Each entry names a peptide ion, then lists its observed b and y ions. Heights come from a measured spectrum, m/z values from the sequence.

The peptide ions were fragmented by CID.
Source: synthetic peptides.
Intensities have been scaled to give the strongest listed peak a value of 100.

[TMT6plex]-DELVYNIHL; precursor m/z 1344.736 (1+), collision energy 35
```
474.24 | 7 = b(2);
587.32 | 12 = b(3);
659.35 | 4 = y(5);
686.39 | 30 = b(4);
758.42 | 3 = y(6);
849.46 | 23 = b(5);
871.50 | 3 = y(7);
963.50 | 72 = b(6);
1000.55 | 11 = y(8);
1076.58 | 100 = b(7);
1213.64 | 71 = b(8)
```

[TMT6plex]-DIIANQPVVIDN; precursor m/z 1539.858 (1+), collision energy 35
```
458.28 | 7 = b(2);
571.37 | 18 = b(3);
642.40 | 19 = b(4);
656.36 | 3 = y(6);
756.45 | 27 = b(5);
884.50 | 100 = b(6);
969.50 | 1 = y(9);
981.56 | 7 = b(7);
1080.63 | 40 = b(8);
1082.58 | 1 = y(10);
1179.69 | 66 = b(9);
1195.67 | 1 = y(11);
1292.78 | 55 = b(10);
1407.80 | 69 = b(11)
```

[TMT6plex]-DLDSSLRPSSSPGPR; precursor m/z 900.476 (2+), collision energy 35
```
345.20 | 3 = b(1);
426.25 | 5 = y(4);
458.28 | 3 = b(2);
508.78 | 1 = b(7)++;
513.28 | 2 = y(5);
557.31 | 1 = b(8)++;
570.81 | 2 = y(11)++;
573.31 | 26 = b(3);
600.31 | 3 = y(6);
614.33 | 74 = y(12)++;
671.84 | 2 = y(13)++;
687.34 | 1 = y(7);
728.38 | 100 = y(14)++;
736.38 | 3 = b(12)++;
747.37 | 2 = b(5);
764.89 | 1 = b(13)++;
784.39 | 20 = y(8);
813.42 | 5 = b(14)++;
860.46 | 8 = b(6);
940.50 | 1 = y(9);
1016.56 | 5 = b(7);
1053.58 | 3 = y(10);
1140.61 | 2 = y(11);
1200.64 | 1 = b(9);
1227.64 | 18 = y(12);
1374.71 | 3 = b(11);
1455.76 | 2 = y(14);
1625.83 | 2 = b(14)
```

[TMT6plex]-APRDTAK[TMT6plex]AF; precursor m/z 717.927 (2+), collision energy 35
```
301.21 | 30 = b(1);
383.74 | 1 = y(5)++;
385.72 | 2 = b(5)++;
398.26 | 1 = b(2);
441.25 | 2 = y(6)++;
519.30 | 3 = y(7)++;
554.36 | 18 = b(3);
567.83 | 51 = y(8)++;
594.38 | 14 = y(3);
599.87 | 79 = b(7)++;
635.39 | 93 = b(8)++;
665.42 | 25 = y(4);
669.39 | 91 = b(4);
766.47 | 100 = y(5);
770.44 | 5 = b(5);
841.47 | 8 = b(6);
881.49 | 38 = y(6);
1037.59 | 2 = y(7);
1134.65 | 26 = y(8);
1198.73 | 2 = b(7)
```